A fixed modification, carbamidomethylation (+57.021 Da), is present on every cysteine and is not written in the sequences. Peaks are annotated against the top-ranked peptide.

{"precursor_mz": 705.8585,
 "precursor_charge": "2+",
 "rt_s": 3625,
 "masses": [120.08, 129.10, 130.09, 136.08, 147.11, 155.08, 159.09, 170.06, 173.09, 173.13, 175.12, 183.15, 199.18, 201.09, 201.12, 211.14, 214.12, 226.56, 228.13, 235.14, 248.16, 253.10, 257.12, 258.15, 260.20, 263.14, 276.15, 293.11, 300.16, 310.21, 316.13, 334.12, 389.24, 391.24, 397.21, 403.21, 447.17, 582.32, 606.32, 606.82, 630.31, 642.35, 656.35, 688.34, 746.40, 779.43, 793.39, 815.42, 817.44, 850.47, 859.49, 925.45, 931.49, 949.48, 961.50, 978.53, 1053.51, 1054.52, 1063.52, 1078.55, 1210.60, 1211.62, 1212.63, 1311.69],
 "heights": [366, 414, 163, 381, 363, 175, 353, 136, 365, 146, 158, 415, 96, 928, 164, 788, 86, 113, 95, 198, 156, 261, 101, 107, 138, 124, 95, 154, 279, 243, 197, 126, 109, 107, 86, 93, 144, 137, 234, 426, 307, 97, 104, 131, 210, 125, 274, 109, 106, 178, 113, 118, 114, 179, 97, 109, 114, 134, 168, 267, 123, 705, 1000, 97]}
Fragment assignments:
y(1)	147.11
y(7)	793.39
y(9)	949.48
y(10)	1063.52
y(11)	1210.60
b(2)	201.12
y(1)-H2O	129.10
y(1)-NH3	130.09
a(2)	173.13
imm(F)	120.08
Leading candidate: VTFNGVTEELSSK (probable)
Mods: none
Elemental formula: C61H99N15O23
Calculated mass: 1409.7038 Da
Error: -1.0 ppm
Cleavages seen: 5 of 12
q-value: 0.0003
Source protein: Flagellar hook-associated protein 2 (Ferpe_0199, H9UA07)
Stretches of unproven order: V1-T2, G5-V6, T7-S12
Probably co-isolated: EGTM[Oxidation]QAYNILEK, charge 2, m/z 706.84; its peaks: y(2) 276.15, y(3) 389.24, y(6) 779.43, y(7) 850.47, y(8) 978.53

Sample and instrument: The sample was prepared from Fervidobacterium pennivorans DSM 9078. Sample details: strain: DSM 9078; genome: CP003260. Peptides were generated by digestion with trypsin. The mass spectrometer was Orbitrap Exploris 480.